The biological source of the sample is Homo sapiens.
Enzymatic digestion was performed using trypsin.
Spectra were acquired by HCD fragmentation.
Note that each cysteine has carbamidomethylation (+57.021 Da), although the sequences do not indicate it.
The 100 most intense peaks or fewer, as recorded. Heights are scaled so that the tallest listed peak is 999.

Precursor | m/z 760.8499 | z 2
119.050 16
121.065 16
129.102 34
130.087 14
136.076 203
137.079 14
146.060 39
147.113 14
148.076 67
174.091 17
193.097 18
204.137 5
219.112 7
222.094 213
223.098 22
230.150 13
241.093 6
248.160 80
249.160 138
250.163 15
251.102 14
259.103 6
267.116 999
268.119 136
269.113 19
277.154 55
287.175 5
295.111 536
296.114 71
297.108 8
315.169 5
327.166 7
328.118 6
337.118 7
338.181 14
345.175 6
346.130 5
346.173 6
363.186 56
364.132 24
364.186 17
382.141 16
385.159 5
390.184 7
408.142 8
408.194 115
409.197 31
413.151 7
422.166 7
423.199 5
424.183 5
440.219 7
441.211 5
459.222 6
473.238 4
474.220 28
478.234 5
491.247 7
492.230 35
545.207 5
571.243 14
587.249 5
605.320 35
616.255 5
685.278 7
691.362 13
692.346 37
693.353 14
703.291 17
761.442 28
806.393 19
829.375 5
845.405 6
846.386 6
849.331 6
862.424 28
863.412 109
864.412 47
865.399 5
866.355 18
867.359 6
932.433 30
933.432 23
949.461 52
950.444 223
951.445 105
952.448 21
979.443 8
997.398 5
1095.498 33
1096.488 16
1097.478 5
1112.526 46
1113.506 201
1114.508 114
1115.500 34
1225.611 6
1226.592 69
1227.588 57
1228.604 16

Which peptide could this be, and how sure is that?
MYIYSGNSLQ(deam)DTK
Confidence: 98%
Other possibilities: n/a

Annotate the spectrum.
y1-H2O (129.102), y1-NH3 (130.087), imm(Y) (136.076), imm(Y) 13C (137.079), y1 (147.113), y2-H2O (230.150), internal-SGN-H2O (241.093), y2 (248.160), internal-YI-CO (249.160), internal-YI-CO 13C (250.163), internal-YS (251.102), internal-SGN (259.103), a2 (267.116), a2 13C (268.119), internal-YI (277.154), b2 (295.111), b2 13C (296.114), internal-NSL (315.169), y3-H2O (345.175), y3 (363.186), internal-IYS (364.186), b3-H2O (390.184), b3 (408.194), b3 13C (409.197), internal-YSGN (422.166), y8-H2O^2+ (423.199), internal-YIY (440.219), y4-H2O (474.220), y4 (492.230), y5 (605.320), y6 (692.346), y6 13C (693.353), y7 (806.393), y8-H2O (845.405), y8-NH3 (846.386), y8 (863.412), y8 13C (864.412), y9-H2O (932.433), y9-H2O 13C (933.432), y9 (950.444), y9 13C (951.445), y9 13C2 (952.448), y10-H2O (1095.498), y10-NH3 (1096.488), y10 (1113.506), y10 13C (1114.508), y11 (1226.592), y11 13C (1227.588)

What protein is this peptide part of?
Phagosome assembly factor 1 (PHAF1, Q9BSU1), residues 171 to 183.

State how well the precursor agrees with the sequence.
Calculated m/z: 760.8505; error: -0.8 ppm.

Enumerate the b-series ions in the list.
b2 and b3.